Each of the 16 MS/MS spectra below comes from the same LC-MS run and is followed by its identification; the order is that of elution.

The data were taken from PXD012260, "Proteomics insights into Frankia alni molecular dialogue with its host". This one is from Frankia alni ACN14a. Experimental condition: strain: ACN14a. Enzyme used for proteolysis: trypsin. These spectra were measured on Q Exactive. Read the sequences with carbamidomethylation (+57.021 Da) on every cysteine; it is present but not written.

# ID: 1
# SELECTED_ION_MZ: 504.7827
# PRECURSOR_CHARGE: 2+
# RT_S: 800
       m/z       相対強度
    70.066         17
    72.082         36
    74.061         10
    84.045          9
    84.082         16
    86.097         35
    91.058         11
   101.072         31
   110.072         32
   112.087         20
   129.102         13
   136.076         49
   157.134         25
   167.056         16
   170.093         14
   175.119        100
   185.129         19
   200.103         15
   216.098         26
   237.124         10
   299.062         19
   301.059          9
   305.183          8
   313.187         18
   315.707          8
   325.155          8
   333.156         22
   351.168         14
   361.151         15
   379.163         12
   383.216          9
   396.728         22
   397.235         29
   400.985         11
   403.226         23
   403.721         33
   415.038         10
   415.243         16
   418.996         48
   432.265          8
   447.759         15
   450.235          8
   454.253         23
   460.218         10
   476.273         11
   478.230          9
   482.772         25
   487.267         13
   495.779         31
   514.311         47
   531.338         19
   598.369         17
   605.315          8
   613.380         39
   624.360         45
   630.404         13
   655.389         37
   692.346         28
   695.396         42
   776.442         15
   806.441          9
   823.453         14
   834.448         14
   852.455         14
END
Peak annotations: 175.12 (y1+ +R), 432.27 (y3+ +TR), 531.34 (y4+ +V), 630.40 (y5+ +V), 315.71 (y5++), 397.24 (y6++ +Y), 447.76 (y7++ +T), 476.27 (y8++ +G), 216.10 (b3+ +GGT), 379.16 (b4+ +Y), 478.23 (b5+ +V), 834.45 (b8+ +VTR), 415.24 (y3-NH3+), 514.31 (y4-NH3+), 613.38 (y5-NH3+), 776.44 (y6-NH3+), 361.15 (b4-H2O+), 460.22 (b5-H2O+), 351.17 (a4+), 450.24 (a5+), 495.78 (precursor-H2O++), 72.08 (V immonium), 74.06 (T immonium), 112.09 (R-NH3 immonium), 136.08 (Y immonium)
Likeliest peptide: GGTYVVTRR
Estimated confidence: firm
Calculated monoisotopic mass: 1007.5512 Da

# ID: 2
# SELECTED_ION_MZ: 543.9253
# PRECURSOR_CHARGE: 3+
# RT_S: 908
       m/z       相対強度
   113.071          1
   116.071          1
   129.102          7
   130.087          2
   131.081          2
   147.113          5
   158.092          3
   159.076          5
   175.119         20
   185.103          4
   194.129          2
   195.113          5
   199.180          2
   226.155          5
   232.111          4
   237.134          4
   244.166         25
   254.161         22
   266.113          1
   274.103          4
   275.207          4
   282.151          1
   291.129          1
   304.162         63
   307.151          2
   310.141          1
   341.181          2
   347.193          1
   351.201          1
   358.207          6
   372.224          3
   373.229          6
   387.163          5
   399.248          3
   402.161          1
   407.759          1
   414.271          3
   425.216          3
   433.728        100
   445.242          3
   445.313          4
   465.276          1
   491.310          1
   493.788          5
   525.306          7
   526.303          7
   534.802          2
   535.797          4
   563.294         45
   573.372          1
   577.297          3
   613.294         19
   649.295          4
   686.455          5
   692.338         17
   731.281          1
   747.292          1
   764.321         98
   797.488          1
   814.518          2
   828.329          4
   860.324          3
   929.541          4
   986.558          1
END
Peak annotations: 175.12 (y1+ +R), 304.16 (y2+ +E), 613.29 (y5+ +PPD), 307.15 (y5++), 433.73 (y7++ +PR), 649.30 (b5+), 764.32 (b6+ +D), 158.09 (y1-NH3+), 402.16 (y3-NH3+), 425.22 (y7-NH3++), 747.29 (b6-NH3+), 195.11 (internal PP), 254.16 (internal PR), 310.14 (internal PPD), 387.16 (internal DRD), 563.29 (internal PRPPD), 692.34 (internal PRPPDE)
Likeliest peptide: YVDRDDPRPPDER
Estimated confidence: good
Calculated monoisotopic mass: 1628.7543 Da

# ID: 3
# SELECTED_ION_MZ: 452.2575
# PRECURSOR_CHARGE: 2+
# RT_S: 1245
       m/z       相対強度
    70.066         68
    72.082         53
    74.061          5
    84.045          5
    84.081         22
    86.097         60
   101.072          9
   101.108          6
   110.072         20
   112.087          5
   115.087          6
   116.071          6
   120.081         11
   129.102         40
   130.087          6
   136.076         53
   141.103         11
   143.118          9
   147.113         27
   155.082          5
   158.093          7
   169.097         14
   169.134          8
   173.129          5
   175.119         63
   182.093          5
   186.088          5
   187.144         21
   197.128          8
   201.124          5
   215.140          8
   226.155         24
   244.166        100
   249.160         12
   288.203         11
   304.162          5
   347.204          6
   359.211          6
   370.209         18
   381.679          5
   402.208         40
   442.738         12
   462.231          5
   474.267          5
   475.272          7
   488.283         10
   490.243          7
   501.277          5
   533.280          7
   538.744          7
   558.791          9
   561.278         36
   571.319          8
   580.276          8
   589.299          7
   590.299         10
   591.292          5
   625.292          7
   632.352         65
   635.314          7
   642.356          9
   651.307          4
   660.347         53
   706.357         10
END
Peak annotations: 147.11 (y1+ +K), 244.17 (y2+ +P), 490.24 (b4+), 561.28 (b5+ +A), 660.35 (b6+ +V), 129.10 (y1-H2O+), 130.09 (y1-NH3+), 226.16 (y2-H2O+), 632.35 (a6+), 70.07 (P immonium), 72.08 (V immonium), 84.05 (E-H2O immonium), 84.08 (K-NH3 immonium), 101.11 (K immonium), 112.09 (R-NH3 immonium), 120.08 (F immonium)
Likeliest peptide: RGEFAVPK
Estimated confidence: firm
Calculated monoisotopic mass: 902.4974 Da

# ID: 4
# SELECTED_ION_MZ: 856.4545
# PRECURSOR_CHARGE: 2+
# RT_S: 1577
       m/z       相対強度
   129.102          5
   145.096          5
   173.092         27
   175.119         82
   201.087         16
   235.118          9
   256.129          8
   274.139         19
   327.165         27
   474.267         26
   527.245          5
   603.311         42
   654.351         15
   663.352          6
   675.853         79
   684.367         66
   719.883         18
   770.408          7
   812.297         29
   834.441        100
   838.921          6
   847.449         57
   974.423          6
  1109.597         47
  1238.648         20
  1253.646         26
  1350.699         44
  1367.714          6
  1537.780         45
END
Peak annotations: 175.12 (y1+ +R), 474.27 (y4+ +VAE), 603.31 (y5+ +E), 1367.71 (y12+), 684.37 (y12++), 719.88 (y13++ +A), 770.41 (y14++ +T), 173.09 (b2+ +TA), 274.14 (b3+ +T), 1109.60 (b11+), 1238.65 (b12+ +E), 1537.78 (b15+ +VAE), 1253.65 (y11-NH3+), 1350.70 (y12-NH3+), 675.85 (y12-NH3++), 256.13 (b3-H2O+), 327.17 (b4-H2O+), 145.10 (a2+), 847.45 (precursor-H2O++), 201.09 (internal AE)
Likeliest peptide: TATAPPVVTRDEVAER
Estimated confidence: good
Calculated monoisotopic mass: 1710.8901 Da

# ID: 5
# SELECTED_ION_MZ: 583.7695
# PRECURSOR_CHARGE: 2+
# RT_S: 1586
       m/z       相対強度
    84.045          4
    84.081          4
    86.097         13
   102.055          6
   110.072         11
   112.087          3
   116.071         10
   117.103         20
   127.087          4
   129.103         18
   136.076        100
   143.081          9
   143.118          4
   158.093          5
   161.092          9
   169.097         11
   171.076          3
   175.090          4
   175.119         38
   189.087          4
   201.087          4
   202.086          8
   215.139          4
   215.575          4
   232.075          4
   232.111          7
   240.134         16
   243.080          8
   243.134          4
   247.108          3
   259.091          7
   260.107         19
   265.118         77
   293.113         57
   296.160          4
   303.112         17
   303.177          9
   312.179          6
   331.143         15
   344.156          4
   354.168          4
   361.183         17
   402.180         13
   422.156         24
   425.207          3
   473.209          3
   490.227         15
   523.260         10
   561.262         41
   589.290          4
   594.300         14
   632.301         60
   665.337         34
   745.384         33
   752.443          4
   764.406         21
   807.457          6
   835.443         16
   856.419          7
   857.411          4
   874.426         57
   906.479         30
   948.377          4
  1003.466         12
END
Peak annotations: 175.12 (y1+ +R), 361.18 (y3+ +AD), 490.23 (y4+ +E), 561.26 (y5+ +A), 632.30 (y6+ +A), 745.38 (y7+ +L), 874.43 (y8+ +E), 1003.47 (y9+ +E), 293.11 (b2+ +YE), 422.16 (b3+ +E), 158.09 (y1-NH3+), 344.16 (y3-NH3+), 856.42 (y8-H2O+), 265.12 (a2+), 143.08 (internal AA), 201.09 (internal AE), 215.14 (internal EL-CO), 243.13 (internal EL), 259.09 (internal EE), 84.05 (E-H2O immonium), 86.10 (L/I immonium), 102.06 (E immonium), 112.09 (R-NH3 immonium), 136.08 (Y immonium)
Likeliest peptide: YEELAAEADR
Estimated confidence: firm
Calculated monoisotopic mass: 1165.5251 Da

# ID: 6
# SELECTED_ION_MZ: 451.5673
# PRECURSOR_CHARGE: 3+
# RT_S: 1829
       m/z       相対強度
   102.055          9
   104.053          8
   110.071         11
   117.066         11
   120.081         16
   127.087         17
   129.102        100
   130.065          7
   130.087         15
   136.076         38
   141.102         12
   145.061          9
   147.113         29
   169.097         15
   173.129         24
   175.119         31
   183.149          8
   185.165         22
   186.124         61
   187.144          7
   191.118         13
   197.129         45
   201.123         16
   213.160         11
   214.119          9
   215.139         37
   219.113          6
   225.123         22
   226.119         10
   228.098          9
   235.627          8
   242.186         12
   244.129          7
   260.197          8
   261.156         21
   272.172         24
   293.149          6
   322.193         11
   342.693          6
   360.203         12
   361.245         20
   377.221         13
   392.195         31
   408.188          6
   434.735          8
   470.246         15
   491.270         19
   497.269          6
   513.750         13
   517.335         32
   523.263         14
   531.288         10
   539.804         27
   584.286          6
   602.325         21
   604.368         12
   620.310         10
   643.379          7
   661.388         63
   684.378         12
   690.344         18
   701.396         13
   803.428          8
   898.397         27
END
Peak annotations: 147.11 (y1+ +K), 261.16 (y2+ +N), 392.20 (y3+ +M), 491.27 (y4+ +V), 620.31 (y5+ +E), 898.40 (y7+ +YD), 513.75 (y8++ +K), 214.12 (b2+ +NV), 129.10 (y1-H2O+), 130.09 (y1-NH3+), 244.13 (y2-NH3+), 186.12 (a2+), 102.06 (E immonium), 104.05 (M immonium), 136.08 (Y immonium)
Likeliest peptide: NVLKYDEVMNK
Estimated confidence: firm
Calculated monoisotopic mass: 1351.6806 Da
Further peaks fit a co-eluting peptide: ELGSGVTLK (2+, m/z 452.26): 260.20 (y2+), 361.25 (y3+), 517.34 (y5+), 604.37 (y6+), 661.39 (y7+)

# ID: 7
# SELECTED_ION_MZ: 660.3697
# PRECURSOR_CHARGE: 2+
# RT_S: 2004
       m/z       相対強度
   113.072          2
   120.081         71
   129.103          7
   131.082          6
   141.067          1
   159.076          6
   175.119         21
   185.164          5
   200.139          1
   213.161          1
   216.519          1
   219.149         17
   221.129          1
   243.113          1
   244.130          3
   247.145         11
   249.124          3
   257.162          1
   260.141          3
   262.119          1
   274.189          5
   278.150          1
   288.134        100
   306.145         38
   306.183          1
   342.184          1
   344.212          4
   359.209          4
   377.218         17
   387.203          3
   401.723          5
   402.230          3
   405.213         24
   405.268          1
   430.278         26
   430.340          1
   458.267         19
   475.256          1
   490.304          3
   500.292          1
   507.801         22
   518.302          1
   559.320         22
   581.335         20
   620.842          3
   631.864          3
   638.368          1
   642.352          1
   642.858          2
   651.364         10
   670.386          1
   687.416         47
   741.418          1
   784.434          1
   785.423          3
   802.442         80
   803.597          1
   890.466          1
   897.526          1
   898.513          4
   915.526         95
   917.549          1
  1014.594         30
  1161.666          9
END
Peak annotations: 175.12 (y1+ +R), 274.19 (y2+ +V), 430.28 (y4+ +GV), 559.32 (y5+ +E), 687.42 (y6+ +K), 344.21 (y6++), 802.44 (y7+ +D), 401.72 (y7++), 915.53 (y8+ +I), 458.27 (y8++), 1014.59 (y9+ +V), 507.80 (y9++), 1161.67 (y10+ +F), 581.34 (y10++), 631.86 (y11++ +T), 159.08 (b2+ +GT), 306.15 (b3+ +F), 405.21 (b4+ +V), 518.30 (b5+ +I), 890.47 (b8+ +DKE), 257.16 (y2-NH3+), 670.39 (y6-NH3+), 784.43 (y7-H2O+), 785.42 (y7-NH3+), 141.07 (b2-H2O+), 288.13 (b3-H2O+), 387.20 (b4-H2O+), 500.29 (b5-H2O+), 131.08 (a2+), 278.15 (a3+), 377.22 (a4+), 490.30 (a5+), 651.36 (precursor-H2O++), 185.16 (internal VI-CO), 213.16 (internal VI), 219.15 (internal FV-CO), 221.13 (internal TF-CO), 244.13 (internal DK), 247.15 (internal FV), 249.12 (internal TF), 475.26 (internal FVID), 120.08 (F immonium)
Likeliest peptide: GTFVIDKEGVVR
Estimated confidence: firm
Calculated monoisotopic mass: 1318.7245 Da

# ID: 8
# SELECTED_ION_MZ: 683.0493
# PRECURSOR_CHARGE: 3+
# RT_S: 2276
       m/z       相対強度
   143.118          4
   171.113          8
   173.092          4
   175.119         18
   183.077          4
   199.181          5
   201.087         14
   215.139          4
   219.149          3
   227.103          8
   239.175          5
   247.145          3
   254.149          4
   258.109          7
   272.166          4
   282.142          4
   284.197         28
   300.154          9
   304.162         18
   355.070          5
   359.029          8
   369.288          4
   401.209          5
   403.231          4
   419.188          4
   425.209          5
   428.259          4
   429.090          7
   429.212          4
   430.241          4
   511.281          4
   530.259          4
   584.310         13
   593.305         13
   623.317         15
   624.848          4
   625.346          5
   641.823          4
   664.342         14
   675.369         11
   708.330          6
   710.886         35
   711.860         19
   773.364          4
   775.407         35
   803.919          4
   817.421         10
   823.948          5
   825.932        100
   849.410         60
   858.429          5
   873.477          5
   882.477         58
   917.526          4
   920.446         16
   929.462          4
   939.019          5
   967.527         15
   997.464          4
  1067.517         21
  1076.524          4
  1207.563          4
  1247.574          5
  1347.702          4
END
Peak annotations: 175.12 (y1+ +R), 304.16 (y2+ +E), 530.26 (y4+ +PE), 511.28 (y8++), 624.85 (y10++ +VQ), 675.37 (y11++ +T), 710.89 (y12++ +A), 775.41 (y13++ +E), 825.93 (y14++ +T), 882.48 (y15++ +I), 939.02 (y16++ +I), 967.53 (y17++ +G), 171.11 (b2+ +LG), 284.20 (b3+ +I), 817.42 (y14-NH3++), 873.48 (y15-H2O++), 143.12 (a2+), 173.09 (internal AT), 183.08 (internal EA-H2O), 201.09 (internal EA), 215.14 (internal IT), 227.10 (internal PE), 625.35 (y10++ iso1)
Likeliest peptide: LGIITEATVQVHRVPEER
Estimated confidence: firm
Calculated monoisotopic mass: 2046.1222 Da
Further peaks fit a co-eluting peptide: AGEFVEHAMFAGHAYGTPR (3+, m/z 683.32): 258.11 (b3+), 430.24 (y4+), 593.31 (y5+), 664.34 (y6+), 929.46 (y9+), 1076.52 (y10+), 1207.56 (y11+)

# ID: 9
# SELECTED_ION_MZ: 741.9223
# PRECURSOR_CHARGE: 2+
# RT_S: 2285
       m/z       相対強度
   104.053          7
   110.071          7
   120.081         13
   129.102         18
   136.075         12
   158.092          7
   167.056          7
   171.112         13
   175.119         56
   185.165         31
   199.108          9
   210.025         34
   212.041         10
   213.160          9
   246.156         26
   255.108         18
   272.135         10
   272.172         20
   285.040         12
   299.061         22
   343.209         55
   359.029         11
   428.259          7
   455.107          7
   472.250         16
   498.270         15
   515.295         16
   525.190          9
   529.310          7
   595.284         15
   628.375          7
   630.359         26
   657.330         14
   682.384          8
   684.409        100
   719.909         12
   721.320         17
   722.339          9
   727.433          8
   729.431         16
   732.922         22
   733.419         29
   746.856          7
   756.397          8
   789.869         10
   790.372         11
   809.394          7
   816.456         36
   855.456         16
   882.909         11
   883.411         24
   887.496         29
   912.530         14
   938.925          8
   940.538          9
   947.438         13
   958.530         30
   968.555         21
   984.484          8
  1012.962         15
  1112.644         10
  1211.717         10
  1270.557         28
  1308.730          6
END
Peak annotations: 175.12 (y1+ +R), 515.30 (y5+), 628.38 (y6+ +L), 727.43 (y7+ +V), 912.53 (y9+ +NA), 1112.64 (y11+ +TV), 1211.72 (y12+ +V), 684.41 (y13++ +R), 272.14 (b2+ +DR), 472.25 (b4+ +VT), 756.40 (b7+ +VNA), 855.46 (b8+ +V), 968.56 (b9+ +L), 1308.73 (b13+), 158.09 (y1-NH3+), 498.27 (y5-NH3+), 255.11 (b2-NH3+), 343.21 (a3+), 732.92 (precursor-H2O++), 733.42 (precursor-NH3++), 171.11 (internal AV), 185.17 (internal VL-CO), 213.16 (internal VL)
Likeliest peptide: DRVTVNAVLPGSVR
Estimated confidence: firm
Calculated monoisotopic mass: 1481.8314 Da

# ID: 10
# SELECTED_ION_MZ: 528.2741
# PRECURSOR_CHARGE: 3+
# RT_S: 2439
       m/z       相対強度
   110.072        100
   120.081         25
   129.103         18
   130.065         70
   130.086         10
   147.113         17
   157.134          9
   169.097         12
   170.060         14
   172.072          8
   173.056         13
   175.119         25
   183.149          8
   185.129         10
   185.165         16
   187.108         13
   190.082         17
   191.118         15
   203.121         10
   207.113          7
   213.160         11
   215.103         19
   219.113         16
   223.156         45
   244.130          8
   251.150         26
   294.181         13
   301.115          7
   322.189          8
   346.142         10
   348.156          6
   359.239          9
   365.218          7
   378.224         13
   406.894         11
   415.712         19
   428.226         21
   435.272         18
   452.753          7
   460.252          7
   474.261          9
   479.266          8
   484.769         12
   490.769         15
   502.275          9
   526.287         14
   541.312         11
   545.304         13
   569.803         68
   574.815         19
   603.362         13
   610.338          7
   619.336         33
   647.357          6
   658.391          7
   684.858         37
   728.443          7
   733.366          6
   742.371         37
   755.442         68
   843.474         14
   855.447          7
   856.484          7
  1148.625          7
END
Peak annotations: 175.12 (y1+ +R), 452.75 (y9++), 526.29 (y10++ +F), 569.80 (y11++ +S), 619.34 (y12++ +V), 684.86 (y13++ +M), 742.37 (y14++ +D), 215.10 (b2+ +VD), 346.14 (b3+ +M), 610.34 (y12-H2O++), 733.37 (y14-H2O++), 187.11 (a2+), 120.08 (F immonium)
Likeliest peptide: VDMVSFTGSTGIGRR
Estimated confidence: firm
Calculated monoisotopic mass: 1581.7933 Da
Further peaks fit a co-eluting peptide: HIALPAHDLLHAFK (3+, m/z 528.30): 147.11 (y1+), 251.15 (b2+), 294.18 (y2+), 322.19 (b3+), 365.22 (y3+), 435.27 (b4+), 502.28 (y4+), 603.36 (b6+), 728.44 (y6+), 843.47 (y7+), 855.45 (b8+), 1148.63 (y10+)

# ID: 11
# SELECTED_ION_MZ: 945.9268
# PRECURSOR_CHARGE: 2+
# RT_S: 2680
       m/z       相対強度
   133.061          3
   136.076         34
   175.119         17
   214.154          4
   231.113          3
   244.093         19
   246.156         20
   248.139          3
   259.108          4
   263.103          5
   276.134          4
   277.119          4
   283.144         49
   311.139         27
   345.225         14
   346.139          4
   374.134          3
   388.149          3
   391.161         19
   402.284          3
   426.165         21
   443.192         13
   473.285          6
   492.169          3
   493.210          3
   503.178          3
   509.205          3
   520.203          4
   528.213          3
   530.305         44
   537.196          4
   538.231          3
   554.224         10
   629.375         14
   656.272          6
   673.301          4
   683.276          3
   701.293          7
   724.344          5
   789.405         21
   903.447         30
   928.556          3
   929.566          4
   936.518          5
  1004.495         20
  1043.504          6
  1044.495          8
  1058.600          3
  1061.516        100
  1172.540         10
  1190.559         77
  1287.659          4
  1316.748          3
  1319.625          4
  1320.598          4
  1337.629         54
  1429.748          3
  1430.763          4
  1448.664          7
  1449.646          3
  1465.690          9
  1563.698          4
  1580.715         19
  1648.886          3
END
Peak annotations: 175.12 (y1+ +R), 246.16 (y2+ +A), 345.23 (y3+ +V), 473.29 (y4+ +Q), 530.31 (y5+ +G), 629.38 (y6+ +V), 789.41 (y7+ +C), 903.45 (y8+ +N), 1004.50 (y9+ +T), 1061.52 (y10+ +G), 1190.56 (y11+ +E), 1337.63 (y12+ +F), 1465.69 (y13+ +Q), 1580.72 (y14+ +D), 311.14 (b2+ +YF), 426.17 (b3+ +D), 554.22 (b4+ +Q), 701.29 (b5+ +F), 1043.50 (y10-H2O+), 1044.50 (y10-NH3+), 1172.54 (y11-H2O+), 1319.63 (y12-H2O+), 1320.60 (y12-NH3+), 1448.66 (y13-NH3+), 724.34 (y13-H2O++), 1563.70 (y14-NH3+), 537.20 (b4-NH3+), 283.14 (a2+), 673.30 (a5+), 244.09 (internal DQ), 248.14 (internal QF-CO), 259.11 (internal FE-H2O), 263.10 (internal FD), 276.13 (internal QF), 277.12 (internal FE), 391.16 (internal FDQ), 520.20 (internal DQFE), 538.23 (internal FDQF), 136.08 (Y immonium)
Likeliest peptide: YFDQFEGTNCVGQVAR
Estimated confidence: firm
Calculated monoisotopic mass: 1889.8366 Da

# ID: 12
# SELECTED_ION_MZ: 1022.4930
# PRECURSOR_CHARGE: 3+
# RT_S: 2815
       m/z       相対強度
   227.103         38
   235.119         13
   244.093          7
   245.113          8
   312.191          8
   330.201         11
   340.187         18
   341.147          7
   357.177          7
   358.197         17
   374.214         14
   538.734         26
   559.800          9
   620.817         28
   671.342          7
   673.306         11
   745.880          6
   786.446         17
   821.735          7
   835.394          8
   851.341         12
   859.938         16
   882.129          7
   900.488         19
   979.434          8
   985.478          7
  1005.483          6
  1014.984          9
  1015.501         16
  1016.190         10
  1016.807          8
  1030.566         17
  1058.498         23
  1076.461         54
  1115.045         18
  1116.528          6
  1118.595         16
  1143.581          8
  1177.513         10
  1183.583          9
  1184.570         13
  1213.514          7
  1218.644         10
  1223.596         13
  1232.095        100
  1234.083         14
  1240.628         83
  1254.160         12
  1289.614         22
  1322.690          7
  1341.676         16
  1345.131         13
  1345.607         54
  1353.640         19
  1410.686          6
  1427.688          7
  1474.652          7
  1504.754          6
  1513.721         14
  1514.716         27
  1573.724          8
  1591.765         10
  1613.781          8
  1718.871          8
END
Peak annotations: 374.21 (y3+ +AQR), 786.45 (y7+), 900.49 (y8+ +N), 1143.58 (y11+ +GAD), 1240.63 (y12+ +P), 620.82 (y12++), 1341.68 (y13+ +T), 671.34 (y13++), 1591.77 (y15+ +SY), 1223.60 (y12-NH3+), 244.09 (internal GAD), 341.15 (internal PGAD)
Likeliest peptide: LVQSMTAAGVSDGGTVSYTPGADNPTTIAQR
Estimated confidence: good
Calculated monoisotopic mass: 3064.4771 Da

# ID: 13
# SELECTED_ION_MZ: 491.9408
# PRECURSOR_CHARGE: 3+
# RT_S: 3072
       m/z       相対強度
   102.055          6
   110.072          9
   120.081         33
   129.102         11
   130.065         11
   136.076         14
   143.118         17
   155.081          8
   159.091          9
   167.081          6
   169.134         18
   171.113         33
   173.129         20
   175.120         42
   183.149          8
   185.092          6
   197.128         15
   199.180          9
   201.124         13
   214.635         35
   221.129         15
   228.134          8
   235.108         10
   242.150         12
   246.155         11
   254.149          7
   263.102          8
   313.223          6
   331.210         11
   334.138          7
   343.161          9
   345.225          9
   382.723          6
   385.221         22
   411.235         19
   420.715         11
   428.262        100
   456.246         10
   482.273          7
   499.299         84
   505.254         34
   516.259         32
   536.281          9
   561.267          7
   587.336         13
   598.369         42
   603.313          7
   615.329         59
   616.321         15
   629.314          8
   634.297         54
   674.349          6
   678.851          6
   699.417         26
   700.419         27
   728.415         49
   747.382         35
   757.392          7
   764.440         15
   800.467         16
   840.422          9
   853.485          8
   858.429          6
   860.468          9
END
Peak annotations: 175.12 (y1+ +R), 331.21 (y3+ +GV), 428.26 (y4+ +P), 214.64 (y4++), 499.30 (y5+ +A), 598.37 (y6+ +V), 699.42 (y7+ +T), 800.47 (y8+ +T), 171.11 (b2+ +IG), 242.15 (b3+ +A), 456.25 (b5+ +VD), 603.31 (b6+ +F), 674.35 (b7+ +A), 411.24 (y4-NH3+), 482.27 (y5-NH3+), 853.49 (y9-H2O+), 757.39 (b8-H2O+), 858.43 (b9-H2O+), 143.12 (a2+), 155.08 (internal PG), 173.13 (internal TV-CO), 201.12 (internal TV), 228.13 (internal GAV), 235.11 (internal DF-CO), 254.15 (internal PGV), 263.10 (internal DF), 334.14 (internal DFA), 343.16 (internal GAVD), 120.08 (F immonium)
Likeliest peptide: IGAVDFATTVAPGVR
Estimated confidence: firm
Calculated monoisotopic mass: 1472.7987 Da
Further peaks fit a co-eluting peptide: RLDMVLIECVAR (3+, m/z 492.27): 246.16 (y2+), 345.23 (y3+), 385.22 (b3+), 505.25 (y4+), 516.26 (b4+), 615.33 (b5+), 634.30 (y5+), 728.42 (b6+), 747.38 (y6+), 860.47 (y7+)

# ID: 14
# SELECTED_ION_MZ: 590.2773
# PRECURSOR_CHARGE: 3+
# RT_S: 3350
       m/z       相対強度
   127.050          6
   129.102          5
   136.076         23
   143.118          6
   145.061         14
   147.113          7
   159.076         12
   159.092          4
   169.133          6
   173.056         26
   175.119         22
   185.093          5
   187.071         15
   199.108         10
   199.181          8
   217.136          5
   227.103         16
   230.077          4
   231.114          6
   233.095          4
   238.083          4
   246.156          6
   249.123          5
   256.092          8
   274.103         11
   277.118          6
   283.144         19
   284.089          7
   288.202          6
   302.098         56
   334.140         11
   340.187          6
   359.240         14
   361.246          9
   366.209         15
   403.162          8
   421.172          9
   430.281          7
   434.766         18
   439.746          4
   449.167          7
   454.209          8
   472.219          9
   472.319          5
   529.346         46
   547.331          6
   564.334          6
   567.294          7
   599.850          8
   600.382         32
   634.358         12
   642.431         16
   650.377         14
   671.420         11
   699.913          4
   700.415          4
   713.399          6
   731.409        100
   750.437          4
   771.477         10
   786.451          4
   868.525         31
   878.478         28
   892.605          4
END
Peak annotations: 175.12 (y1+ +R), 246.16 (y2+ +A), 359.24 (y3+ +I), 529.35 (y5+ +GL), 600.38 (y6+ +A), 671.42 (y7+ +A), 786.45 (y8+ +D), 187.07 (b2+ +DA), 334.14 (b3+ +F), 159.08 (a2+), 256.09 (internal DSA-H2O), 274.10 (internal DSA), 421.17 (internal FDSA)
Likeliest peptide: DAFFDSADNDAAGLIAR
Estimated confidence: firm
Calculated monoisotopic mass: 1767.8064 Da

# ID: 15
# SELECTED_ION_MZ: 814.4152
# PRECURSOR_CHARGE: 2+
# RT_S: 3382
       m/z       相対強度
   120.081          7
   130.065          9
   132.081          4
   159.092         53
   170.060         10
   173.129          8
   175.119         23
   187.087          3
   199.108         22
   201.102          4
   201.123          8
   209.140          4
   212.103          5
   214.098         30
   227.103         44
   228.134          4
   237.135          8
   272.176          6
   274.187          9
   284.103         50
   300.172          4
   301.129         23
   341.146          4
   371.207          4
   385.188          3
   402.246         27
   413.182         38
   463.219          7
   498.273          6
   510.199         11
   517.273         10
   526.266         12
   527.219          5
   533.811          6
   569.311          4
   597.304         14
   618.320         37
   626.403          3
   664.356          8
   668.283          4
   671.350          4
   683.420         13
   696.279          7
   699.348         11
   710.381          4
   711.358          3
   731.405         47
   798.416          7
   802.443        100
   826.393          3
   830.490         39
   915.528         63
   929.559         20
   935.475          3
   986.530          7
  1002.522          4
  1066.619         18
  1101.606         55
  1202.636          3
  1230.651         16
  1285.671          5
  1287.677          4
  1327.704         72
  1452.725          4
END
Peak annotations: 175.12 (y1+ +R), 274.19 (y2+ +V), 402.25 (y3+ +Q), 517.27 (y4+ +D), 618.32 (y5+ +T), 731.41 (y6+ +I), 802.44 (y7+ +A), 915.53 (y8+ +L), 1101.61 (y9+ +W), 1230.65 (y10+ +E), 1327.70 (y11+ +P), 664.36 (y11++), 301.13 (b2+ +WN), 826.39 (b6+), 284.10 (b2-NH3+), 510.20 (b4-NH3+), 696.28 (b5-NH3+), 199.11 (internal PE-CO), 212.10 (internal NP), 227.10 (internal PE), 228.13 (internal QV), 272.18 (internal WL-CO), 300.17 (internal WL), 341.15 (internal NPE), 371.21 (internal WLA), 413.18 (internal PEW), 526.27 (internal PEWL), 597.30 (internal PEWLA), 159.09 (W immonium)
Likeliest peptide: WNPEWLAITDQVR
Estimated confidence: firm
Calculated monoisotopic mass: 1626.8154 Da

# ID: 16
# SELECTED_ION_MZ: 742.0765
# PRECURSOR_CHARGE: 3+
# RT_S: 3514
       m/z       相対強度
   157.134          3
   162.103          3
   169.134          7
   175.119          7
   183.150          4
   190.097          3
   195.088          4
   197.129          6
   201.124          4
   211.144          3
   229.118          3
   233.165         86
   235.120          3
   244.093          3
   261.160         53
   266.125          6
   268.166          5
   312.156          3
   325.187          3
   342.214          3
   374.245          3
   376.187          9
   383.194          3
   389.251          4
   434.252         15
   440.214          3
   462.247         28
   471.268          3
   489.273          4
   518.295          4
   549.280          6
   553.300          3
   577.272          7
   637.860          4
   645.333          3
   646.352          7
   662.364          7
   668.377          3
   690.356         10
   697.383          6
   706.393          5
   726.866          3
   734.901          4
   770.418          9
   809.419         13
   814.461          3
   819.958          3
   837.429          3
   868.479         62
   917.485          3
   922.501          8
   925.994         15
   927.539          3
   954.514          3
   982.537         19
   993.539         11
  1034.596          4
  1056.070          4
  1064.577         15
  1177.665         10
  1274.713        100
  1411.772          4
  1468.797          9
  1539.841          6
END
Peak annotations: 175.12 (y1+ +R), 389.25 (y3+ +IT), 518.30 (y4+ +E), 646.35 (y5+ +Q), 809.42 (y6+ +Y), 922.50 (y7+ +L), 993.54 (y8+ +A), 1064.58 (y9+ +A), 1177.67 (y10+ +L), 1274.71 (y11+ +P), 637.86 (y11++), 1411.77 (y12+ +H), 706.39 (y12++), 1468.80 (y13+ +G), 734.90 (y13++), 1539.84 (y14+ +A), 770.42 (y14++), 819.96 (y15++ +V), 868.48 (y16++ +P), 925.99 (y17++ +D), 982.54 (y18++ +L), 1056.07 (y19++ +F), 261.16 (b2+ +LF), 374.25 (b3+ +L), 489.27 (b4+ +D), 697.38 (y12-H2O++), 917.49 (y17-NH3++), 233.17 (a2+), 169.13 (internal PV-CO), 183.15 (internal PL-CO), 195.09 (internal GH), 197.13 (internal PV), 201.12 (internal LD-CO), 211.14 (internal PL), 229.12 (internal LD), 235.12 (internal HP), 266.13 (internal AGH), 268.17 (internal PVA), 312.16 (internal DPV), 325.19 (internal PVAG), 376.19 (internal FLD), 383.19 (internal DPVA), 462.25 (internal PVAGH)
Likeliest peptide: LFLDPVAGHPLAALYQEITR
Estimated confidence: firm
Calculated monoisotopic mass: 2223.2052 Da